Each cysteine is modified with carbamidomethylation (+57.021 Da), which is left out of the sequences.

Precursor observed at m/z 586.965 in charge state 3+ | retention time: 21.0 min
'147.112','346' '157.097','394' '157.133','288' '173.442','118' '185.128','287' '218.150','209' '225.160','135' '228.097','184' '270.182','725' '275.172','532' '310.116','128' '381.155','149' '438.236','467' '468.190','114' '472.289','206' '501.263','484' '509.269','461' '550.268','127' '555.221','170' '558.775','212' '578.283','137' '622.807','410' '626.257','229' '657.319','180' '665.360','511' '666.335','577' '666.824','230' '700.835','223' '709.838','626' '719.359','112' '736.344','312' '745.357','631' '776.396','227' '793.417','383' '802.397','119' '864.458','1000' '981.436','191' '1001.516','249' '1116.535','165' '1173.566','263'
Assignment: GVIASSAGN(+0.98)HAQGVAYGAK - high
Mods: deamidation on N9; Formula: C75H119N23O26; Source protein: threonine ammonia-lyase (ilvA, D5RDB3); Position in protein: 70-88
Annotation:
  147.112 y1
  157.097 b2
  157.133 int. IA-28
  185.128 int. IA
  218.150 y2
  270.182 b3
  275.172 y3
  310.116 int. GN(+0.98)H
  381.155 int. AGN(+0.98)H
  438.236 y4
  501.263 y10(2+)
  509.269 y5
  550.268 y11-17(2+)
  558.775 y11(2+)
  622.807 y13(2+)
  657.319 y14-18(2+)
  665.360 y7
  700.835 y15-18(2+)
  709.838 y15(2+)
  736.344 y16-18(2+)
  745.357 y16(2+)
  776.396 y8-17
  793.417 y8
  864.458 y9
  1001.516 y10
  1116.535 y11
  1173.566 y12

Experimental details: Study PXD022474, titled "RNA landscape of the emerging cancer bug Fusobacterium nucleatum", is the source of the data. The specimen is from Fusobacterium nucleatum subsp. nucleatum ATCC 23726. Sample details: strain: ATCC 23726. Cleavage enzyme: trypsin. The measurements used Orbitrap Fusion as the mass spectrometer and HCD for fragmentation.